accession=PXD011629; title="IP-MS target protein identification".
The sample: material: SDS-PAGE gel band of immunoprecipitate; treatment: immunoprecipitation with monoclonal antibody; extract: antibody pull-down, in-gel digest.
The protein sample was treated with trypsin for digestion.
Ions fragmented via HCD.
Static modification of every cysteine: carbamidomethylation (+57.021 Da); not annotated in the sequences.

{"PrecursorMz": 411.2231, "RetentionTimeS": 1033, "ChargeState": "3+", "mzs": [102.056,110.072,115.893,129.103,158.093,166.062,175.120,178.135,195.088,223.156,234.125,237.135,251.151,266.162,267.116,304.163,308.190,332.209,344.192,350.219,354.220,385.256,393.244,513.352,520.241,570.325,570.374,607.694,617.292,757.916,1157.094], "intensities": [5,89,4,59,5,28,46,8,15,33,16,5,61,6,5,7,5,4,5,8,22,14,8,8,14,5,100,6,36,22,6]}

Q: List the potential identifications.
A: HLVHKPSEER (almost certain, 99%)

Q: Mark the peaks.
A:
  110.072 imm(H)
  251.151 b2
  175.120 y1
  617.292 y5
  223.156 a2
  520.241 y4
  350.219 b3
  304.163 y2
  266.162 int. HK
  308.190 b5^2
  102.056 imm(E)
  158.093 y1-NH3
  237.135 int. VH
  332.209 b3-H2O

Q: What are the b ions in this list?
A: b2, b3 and b5.

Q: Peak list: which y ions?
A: y1, y2, y4 and y5.

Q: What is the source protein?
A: Ribonucleoside-diphosphate reductase subunit M2 (RRM2, P31350, Homo sapiens), residues 279 to 288.

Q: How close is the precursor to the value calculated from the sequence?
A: Calculated m/z 411.2229 implies an error of +0.4 ppm.